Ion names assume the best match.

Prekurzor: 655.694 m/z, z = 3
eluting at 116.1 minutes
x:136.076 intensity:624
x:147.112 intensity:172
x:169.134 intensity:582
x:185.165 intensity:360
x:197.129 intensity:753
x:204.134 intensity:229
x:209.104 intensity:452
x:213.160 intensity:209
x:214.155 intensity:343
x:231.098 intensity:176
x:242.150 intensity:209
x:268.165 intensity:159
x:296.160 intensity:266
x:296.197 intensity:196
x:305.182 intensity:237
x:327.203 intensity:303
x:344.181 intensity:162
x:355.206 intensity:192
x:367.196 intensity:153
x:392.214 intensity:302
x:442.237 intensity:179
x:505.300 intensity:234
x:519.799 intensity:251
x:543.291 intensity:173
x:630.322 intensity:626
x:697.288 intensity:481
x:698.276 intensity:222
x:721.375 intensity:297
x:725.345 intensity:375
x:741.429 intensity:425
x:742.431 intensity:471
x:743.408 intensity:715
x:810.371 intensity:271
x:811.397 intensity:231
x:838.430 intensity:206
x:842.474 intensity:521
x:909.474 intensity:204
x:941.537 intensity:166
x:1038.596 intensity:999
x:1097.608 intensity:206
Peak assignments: 1038.596 is y10, 197.129 is int(PV), 743.408 is y7, 630.322 is y6, 169.134 is int(PV-CO), 842.474 is y8, 209.104 is int(HA), 725.345 is b7-H2O, 185.165 is int(VL-CO), 214.155 is a2, 296.160 is b3-NH3, 519.799 is y10²⁺, 242.150 is b2, 213.160 is int(VL), 838.430 is b8-H2O, 909.474 is b9-H2O, 296.197 is int(PVV), 355.206 is y3, 442.237 is y4, 231.098 is int(ET), 543.291 is y5, 147.112 is y1, 941.537 is y9, 344.181 is int(TEL), 268.165 is int(APV), 367.196 is b4-NH3
Sequence: QLAAETELAPVVLSTSHAK
Confidence: 0.99
Chemical formula: C86H145N23O29
Calculated monoisotopic mass: 1964.0579 Da
Organism: Caenorhabditis elegans
Residues the ladder does not order: Q1-L2, A3-A9, H17-A18

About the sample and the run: Species in the dataset: Caenorhabditis elegans and Homo sapiens. enzyme=trypsin. Instrument: Q Exactive HF, HCD.